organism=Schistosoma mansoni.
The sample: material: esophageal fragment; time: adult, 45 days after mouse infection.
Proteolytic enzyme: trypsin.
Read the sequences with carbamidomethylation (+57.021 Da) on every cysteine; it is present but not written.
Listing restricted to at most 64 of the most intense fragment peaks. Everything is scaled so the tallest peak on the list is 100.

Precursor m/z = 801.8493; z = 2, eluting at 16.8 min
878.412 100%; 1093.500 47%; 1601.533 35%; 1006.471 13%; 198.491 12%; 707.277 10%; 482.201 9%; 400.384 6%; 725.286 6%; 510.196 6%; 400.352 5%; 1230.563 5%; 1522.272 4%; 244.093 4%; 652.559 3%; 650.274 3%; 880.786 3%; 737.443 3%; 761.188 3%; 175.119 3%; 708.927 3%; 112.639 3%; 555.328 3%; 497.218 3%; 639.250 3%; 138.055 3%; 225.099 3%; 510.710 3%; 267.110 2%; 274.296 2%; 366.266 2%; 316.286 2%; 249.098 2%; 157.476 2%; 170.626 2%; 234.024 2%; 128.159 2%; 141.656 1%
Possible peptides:
1) DQEHSQPSYNNQR | 99%
PTMs: none | Monoisotopic mass: 1601.6819 Da | Precursor mass error: +1.4 ppm | Intensity explained: 65% | Backbone bonds with an ion: 6 of 12 | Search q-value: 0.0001 | Stretches of unproven order: D1-Q2, P7-Q12
Matched peaks: 175.119 = y1 | 225.099 = internal HS | 244.093 = b2 | 249.098 = internal EH-H2O | 267.110 = internal EH | 482.201 = a4 | 510.196 = b4 | 707.277 = b6-H2O | 725.286 = b6 | 878.412 = y7 | 1006.471 = y8 | 1093.500 = y9 | 1230.563 = y10